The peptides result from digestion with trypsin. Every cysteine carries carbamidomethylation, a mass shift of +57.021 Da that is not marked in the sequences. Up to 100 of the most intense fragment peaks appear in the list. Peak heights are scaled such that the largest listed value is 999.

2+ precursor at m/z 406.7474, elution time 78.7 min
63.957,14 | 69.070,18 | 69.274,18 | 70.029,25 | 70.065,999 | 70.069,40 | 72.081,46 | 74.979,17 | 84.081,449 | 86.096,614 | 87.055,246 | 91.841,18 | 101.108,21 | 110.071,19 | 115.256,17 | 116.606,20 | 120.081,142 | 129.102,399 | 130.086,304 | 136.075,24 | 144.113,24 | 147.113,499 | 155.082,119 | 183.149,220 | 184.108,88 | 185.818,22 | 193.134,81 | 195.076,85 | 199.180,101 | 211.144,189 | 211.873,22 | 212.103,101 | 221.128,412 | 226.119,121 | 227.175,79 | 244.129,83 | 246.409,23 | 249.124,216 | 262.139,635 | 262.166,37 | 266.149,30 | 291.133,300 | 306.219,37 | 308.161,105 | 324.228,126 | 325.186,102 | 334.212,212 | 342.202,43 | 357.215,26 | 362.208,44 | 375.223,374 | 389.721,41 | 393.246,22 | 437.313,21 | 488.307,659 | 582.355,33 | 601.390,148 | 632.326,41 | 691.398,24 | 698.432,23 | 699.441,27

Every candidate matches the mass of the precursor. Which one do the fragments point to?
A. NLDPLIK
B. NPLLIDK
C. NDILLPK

Chosen: B (NPLLIDK).

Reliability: very likely
Not ruled out: NPILLDK (long shot); NPLIIDK (long shot)
Fragment annotation, taking the likeliest candidate: 147.113 [y1] | 262.139 [y2] | 375.223 [y3] | 488.307 [y4] | 601.390 [y5] | 212.103 [b2] | 325.186 [b3] | 129.102 [y1-18] | 130.086 [y1-17] | 244.129 [y2-18] | 357.215 [y3-18] | 195.076 [b2-17] | 308.161 [b3-17] | 87.055 [a1] | 184.108 [a2] | 183.149 [int. PL-28] | 199.180 [int. LL-28] | 211.144 [int. PL] | 227.175 [int. LL] | 324.228 [int. PLL] | 342.202 [int. LID] | 437.313 [int. PLLI] | 70.065 [imm(P)] | 84.081 [imm(K-17)] | 86.096 [imm(L/I)] | 101.108 [imm(K)]